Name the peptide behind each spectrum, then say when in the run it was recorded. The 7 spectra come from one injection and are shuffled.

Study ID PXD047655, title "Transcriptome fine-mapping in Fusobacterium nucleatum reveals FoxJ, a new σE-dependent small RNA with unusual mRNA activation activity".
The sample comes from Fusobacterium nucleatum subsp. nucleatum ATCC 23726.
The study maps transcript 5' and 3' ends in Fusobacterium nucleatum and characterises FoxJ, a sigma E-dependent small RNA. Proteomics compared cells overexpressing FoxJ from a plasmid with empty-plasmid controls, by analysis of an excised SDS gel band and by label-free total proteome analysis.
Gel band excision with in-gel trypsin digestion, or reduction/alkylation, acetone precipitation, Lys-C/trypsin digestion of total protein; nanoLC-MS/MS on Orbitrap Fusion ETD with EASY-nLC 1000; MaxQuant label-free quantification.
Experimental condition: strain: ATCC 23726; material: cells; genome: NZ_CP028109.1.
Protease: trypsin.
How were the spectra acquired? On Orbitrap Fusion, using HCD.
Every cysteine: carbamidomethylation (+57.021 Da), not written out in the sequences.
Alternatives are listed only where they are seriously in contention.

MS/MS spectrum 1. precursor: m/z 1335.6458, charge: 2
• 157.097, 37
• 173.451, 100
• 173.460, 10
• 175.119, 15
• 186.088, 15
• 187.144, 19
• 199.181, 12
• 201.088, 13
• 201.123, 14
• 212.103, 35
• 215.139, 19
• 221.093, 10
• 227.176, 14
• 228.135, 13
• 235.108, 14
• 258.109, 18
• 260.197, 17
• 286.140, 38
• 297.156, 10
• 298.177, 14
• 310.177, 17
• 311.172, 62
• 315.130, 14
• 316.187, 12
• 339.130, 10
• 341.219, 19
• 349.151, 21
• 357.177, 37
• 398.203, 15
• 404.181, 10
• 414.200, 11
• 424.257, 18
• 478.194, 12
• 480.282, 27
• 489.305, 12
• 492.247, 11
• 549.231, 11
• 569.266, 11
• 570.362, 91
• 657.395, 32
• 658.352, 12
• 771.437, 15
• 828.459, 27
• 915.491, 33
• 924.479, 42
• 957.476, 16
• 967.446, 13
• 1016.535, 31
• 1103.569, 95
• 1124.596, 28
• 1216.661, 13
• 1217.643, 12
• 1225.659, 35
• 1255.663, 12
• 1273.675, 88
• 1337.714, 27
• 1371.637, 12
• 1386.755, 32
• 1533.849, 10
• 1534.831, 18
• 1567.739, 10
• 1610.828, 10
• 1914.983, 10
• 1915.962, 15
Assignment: GVEAYGQEGDMFIGISTSGNSPNVIK
Chance of being right: 0.99
Assigned peaks:
y11: 1103.569
y5: 570.362
y13: 1273.675
PNV internal: 311.172
b3: 286.140
b2: 157.097
b4: 357.177
PN internal: 212.103
y9: 915.491
y6: 657.395
y14: 1386.755
y10: 1016.535
y8: 828.459
YGQ internal: 349.151
QE internal: 258.109
PNVI internal: 424.257
y2: 260.197
GQ internal: 186.088
SPNV internal: 398.203
y7: 771.437
GQE internal: 315.130
IS internal: 201.123
AY internal: 235.108
EA internal: 201.088
y12: 1216.661
y13-H2O: 1255.663
YGQE internal: 478.194
YG internal: 221.093
tR = 99.5 min

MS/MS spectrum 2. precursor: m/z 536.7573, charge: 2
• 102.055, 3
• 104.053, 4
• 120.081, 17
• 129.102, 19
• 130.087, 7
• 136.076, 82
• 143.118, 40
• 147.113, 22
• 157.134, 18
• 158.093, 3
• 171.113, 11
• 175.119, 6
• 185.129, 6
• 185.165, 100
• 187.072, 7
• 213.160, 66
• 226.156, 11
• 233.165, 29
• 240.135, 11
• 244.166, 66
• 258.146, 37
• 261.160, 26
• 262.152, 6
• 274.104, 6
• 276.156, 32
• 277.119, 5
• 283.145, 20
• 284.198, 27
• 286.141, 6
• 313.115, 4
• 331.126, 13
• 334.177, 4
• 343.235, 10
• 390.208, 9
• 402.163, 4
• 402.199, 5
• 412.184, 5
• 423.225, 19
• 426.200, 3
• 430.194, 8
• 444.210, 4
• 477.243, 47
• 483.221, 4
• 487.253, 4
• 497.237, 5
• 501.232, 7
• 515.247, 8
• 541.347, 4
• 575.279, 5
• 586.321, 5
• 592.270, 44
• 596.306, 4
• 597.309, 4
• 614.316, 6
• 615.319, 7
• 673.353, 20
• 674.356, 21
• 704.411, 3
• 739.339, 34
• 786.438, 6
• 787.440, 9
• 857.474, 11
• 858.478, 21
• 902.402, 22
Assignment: GIYFDSGTGR
Chance of being right: 0.99
Assigned peaks:
imm Y: 136.076
y5: 477.243
y6: 592.270
a2: 143.118
y7: 739.339
y8: 902.402
imm F: 120.081
b2: 171.113
y4: 390.208
y1: 175.119
b3: 334.177
y1-NH3: 158.093
Probable co-eluting peptide: IVAIGSGEVPK/2 at m/z 535.32, with y1 147.113, b2 213.160, y2 244.166, b3 284.198, y3 343.235, y7 673.353, y8 786.438, y9 857.474
tR = 60.9 min

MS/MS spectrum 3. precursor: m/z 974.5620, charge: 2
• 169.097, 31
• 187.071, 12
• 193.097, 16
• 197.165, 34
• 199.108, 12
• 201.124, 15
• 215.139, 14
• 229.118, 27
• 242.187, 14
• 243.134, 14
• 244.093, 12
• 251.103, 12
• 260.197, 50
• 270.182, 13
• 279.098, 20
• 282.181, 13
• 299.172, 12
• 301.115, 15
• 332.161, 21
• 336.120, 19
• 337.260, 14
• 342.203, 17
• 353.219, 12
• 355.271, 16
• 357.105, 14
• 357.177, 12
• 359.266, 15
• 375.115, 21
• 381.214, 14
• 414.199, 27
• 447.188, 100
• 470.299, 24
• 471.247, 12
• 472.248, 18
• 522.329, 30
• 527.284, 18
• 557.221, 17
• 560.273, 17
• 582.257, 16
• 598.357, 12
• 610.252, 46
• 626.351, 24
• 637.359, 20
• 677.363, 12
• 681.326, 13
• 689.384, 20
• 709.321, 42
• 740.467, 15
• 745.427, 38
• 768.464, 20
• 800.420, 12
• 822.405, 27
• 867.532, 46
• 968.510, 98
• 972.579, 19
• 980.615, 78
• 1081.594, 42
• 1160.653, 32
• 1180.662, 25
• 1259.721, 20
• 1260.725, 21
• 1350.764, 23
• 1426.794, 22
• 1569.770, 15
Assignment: KILDQGLVLPAYDYVLK
Chance of being right: 0.99
Assigned peaks:
PAYD internal: 447.188
y8: 968.510
b9: 980.615
y2: 260.197
b8: 867.532
PAYDY internal: 610.252
y9: 1081.594
PAYDYV internal: 709.321
y4: 522.329
LDQG internal: 414.199
y10: 1180.662
b4: 470.299
y12: 1350.764
b13: 1426.794
PAY internal: 332.161
b7: 768.464
y5: 637.359
ILD internal: 342.203
b3: 355.271
a7: 740.467
DQG internal: 301.115
y3: 359.266
b3-H2O: 337.260
b2: 242.187
GLV internal: 270.182
LPA internal: 282.181
LDQ internal: 357.177
QGL internal: 299.172
y6: 800.420
b5: 598.357
tR = 105.8 min

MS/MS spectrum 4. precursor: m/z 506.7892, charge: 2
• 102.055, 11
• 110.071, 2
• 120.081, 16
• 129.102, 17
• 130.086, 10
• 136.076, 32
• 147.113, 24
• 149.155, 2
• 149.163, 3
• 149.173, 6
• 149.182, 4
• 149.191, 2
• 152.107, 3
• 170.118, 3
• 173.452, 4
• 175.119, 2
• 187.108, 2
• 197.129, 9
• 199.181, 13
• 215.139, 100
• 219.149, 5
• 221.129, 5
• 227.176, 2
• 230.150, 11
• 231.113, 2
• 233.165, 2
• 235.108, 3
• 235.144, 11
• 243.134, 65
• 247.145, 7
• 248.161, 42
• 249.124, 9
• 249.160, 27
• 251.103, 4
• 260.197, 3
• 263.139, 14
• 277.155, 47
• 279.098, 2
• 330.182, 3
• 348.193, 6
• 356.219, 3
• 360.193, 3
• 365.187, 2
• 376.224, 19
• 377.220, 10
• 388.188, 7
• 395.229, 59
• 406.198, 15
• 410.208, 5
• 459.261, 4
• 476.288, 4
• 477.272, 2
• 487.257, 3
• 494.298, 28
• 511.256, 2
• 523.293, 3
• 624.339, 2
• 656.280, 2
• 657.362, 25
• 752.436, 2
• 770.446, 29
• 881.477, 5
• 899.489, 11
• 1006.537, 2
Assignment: LELYVFTK
Chance of being right: 0.99
Assigned peaks:
a2: 215.139
b2: 243.134
y3: 395.229
LY internal: 277.155
y2: 248.161
imm Y: 136.076
y6: 770.446
y4: 494.298
LY-CO internal: 249.160
y5: 657.362
y1: 147.113
LYV internal: 376.224
y1-H2O: 129.102
imm F: 120.081
ELY internal: 406.198
YV internal: 263.139
y7: 899.489
y2-H2O: 230.150
imm E: 102.055
YV-CO internal: 235.144
y1-NH3: 130.086
y3-H2O: 377.220
FT internal: 249.124
VF internal: 247.145
ELY-H2O internal: 388.188
VFT internal: 348.193
YVF internal: 410.208
FT-CO internal: 221.129
y7-H2O: 881.477
VF-CO internal: 219.149
y4-H2O: 476.288
b3: 356.219
VFT-H2O internal: 330.182
LYVF internal: 523.293
YVFT internal: 511.256
y6-H2O: 752.436
FT-H2O internal: 231.113
y4-NH3: 477.272
tR = 93.4 min

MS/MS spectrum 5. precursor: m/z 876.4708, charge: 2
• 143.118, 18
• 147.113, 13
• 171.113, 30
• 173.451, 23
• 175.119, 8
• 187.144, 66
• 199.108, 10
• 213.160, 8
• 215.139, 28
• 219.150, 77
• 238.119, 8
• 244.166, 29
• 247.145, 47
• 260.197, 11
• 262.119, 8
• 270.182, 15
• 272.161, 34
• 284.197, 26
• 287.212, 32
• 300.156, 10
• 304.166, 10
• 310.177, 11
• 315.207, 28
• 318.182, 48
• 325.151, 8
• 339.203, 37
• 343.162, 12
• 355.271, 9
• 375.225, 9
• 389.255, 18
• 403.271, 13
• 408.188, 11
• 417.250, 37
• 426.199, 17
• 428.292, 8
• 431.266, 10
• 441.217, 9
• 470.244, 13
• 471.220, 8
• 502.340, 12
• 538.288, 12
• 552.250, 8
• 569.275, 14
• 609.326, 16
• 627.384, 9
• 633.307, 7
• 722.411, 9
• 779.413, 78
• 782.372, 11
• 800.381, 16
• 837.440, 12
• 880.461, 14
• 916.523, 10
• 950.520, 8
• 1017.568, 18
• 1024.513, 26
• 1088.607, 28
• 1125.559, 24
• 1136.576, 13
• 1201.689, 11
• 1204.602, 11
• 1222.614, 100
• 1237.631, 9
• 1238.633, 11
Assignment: FVLGLPTGSTPLQMYK
Chance of being right: 0.99
Assigned peaks:
y11: 1222.614
y6: 779.413
a2: 219.150
b2: 247.145
b4: 417.250
PLQ internal: 339.203
y9: 1024.513
LGL internal: 284.197
y10: 1125.559
a4: 389.255
VLG internal: 270.182
y7: 880.461
y4: 569.275
PLQM internal: 470.244
y1: 147.113
PTGS internal: 343.162
y2: 310.177
y11-H2O: 1204.602
y3: 441.217
b6: 627.384
y4-NH3: 552.250
PLQMY internal: 633.307
Probable co-eluting peptide: TIGLETGELDIAYDIK/2 at m/z 875.96, with b2 215.139, y2 260.197, b3 272.161, y3 375.225, y4 538.288, y5 609.326, y6 722.411, y7 837.440, y8 950.520, y11 1237.631
tR = 110.4 min

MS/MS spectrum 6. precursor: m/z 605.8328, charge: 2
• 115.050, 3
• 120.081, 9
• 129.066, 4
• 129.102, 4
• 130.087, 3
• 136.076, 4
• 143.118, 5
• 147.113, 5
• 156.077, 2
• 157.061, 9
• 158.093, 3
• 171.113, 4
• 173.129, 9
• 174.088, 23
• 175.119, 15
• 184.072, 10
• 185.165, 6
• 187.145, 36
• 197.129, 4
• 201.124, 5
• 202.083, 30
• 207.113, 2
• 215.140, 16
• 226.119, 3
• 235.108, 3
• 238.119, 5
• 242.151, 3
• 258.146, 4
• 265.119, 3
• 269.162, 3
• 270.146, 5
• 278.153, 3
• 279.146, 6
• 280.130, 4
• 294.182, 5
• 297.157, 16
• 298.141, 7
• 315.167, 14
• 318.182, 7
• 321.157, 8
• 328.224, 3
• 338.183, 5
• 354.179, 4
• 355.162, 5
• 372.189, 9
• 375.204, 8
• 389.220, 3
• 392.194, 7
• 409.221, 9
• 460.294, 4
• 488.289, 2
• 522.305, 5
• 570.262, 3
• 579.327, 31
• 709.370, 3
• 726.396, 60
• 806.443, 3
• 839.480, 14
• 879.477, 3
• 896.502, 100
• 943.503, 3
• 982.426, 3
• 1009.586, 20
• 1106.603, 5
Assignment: NSIGIFGIAYR
Chance of being right: 0.99
Assigned peaks:
y8: 896.502
y6: 726.396
y5: 579.327
b2: 202.083
a2: 174.088
y9: 1009.586
b3-H2O: 297.157
y1: 175.119
y7: 839.480
b3: 315.167
b2-H2O: 184.072
imm F: 120.081
y3: 409.221
SI-CO internal: 173.129
b4: 372.189
y2-NH3: 321.157
GIFG internal: 375.204
b3-NH3: 298.141
GIF internal: 318.182
y3-NH3: 392.194
b4-NH3: 355.162
IG-CO internal: 143.118
y4: 522.305
SI internal: 201.124
y2: 338.183
b4-H2O: 354.179
IG internal: 171.113
imm Y: 136.076
SIG internal: 258.146
GIA internal: 242.151
y1-NH3: 158.093
y6-NH3: 709.370
AY internal: 235.108
FGIA internal: 389.220
y8-NH3: 879.477
AY-CO internal: 207.113
tR = 100.9 min

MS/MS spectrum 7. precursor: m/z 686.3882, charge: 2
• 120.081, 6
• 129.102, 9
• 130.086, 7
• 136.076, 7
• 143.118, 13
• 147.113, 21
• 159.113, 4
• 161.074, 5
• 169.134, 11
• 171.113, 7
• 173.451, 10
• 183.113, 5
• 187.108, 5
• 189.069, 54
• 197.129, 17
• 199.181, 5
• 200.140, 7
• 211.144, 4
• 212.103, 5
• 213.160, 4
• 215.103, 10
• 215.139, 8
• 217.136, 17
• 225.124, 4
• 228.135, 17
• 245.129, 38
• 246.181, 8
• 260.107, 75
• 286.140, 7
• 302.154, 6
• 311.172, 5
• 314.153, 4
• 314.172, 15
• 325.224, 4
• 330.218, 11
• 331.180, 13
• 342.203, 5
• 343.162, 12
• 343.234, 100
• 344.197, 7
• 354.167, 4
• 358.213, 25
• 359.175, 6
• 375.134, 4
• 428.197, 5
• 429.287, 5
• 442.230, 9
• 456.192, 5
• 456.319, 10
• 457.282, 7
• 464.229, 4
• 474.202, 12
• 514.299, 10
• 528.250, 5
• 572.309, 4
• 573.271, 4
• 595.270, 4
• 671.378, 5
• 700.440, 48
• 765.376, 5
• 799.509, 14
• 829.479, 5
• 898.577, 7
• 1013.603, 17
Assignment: MGAVDVVPFIPVK
Chance of being right: 0.99
Assigned peaks:
y3: 343.234
b3: 260.107
b2: 189.069
y6: 700.440
PF internal: 245.129
PFI internal: 358.213
y1: 147.113
y9: 1013.603
GAV internal: 228.135
VP internal: 197.129
PF-CO internal: 217.136
VDV internal: 314.172
y7: 799.509
AV-CO internal: 143.118
a4: 331.180
GAVD internal: 343.162
b5: 474.202
VP-CO internal: 169.134
y4: 456.319
VD internal: 215.103
y1-H2O: 129.102
y2: 246.181
VPF internal: 344.197
AVD internal: 286.140
VPFI internal: 457.282
y1-NH3: 130.086
AV internal: 171.113
y8: 898.577
imm F: 120.081
b4: 359.175
VD-CO internal: 187.108
b5-H2O: 456.192
a2: 161.074
b6: 573.271
y3-H2O: 325.224
IP internal: 211.144
tR = 107.7 min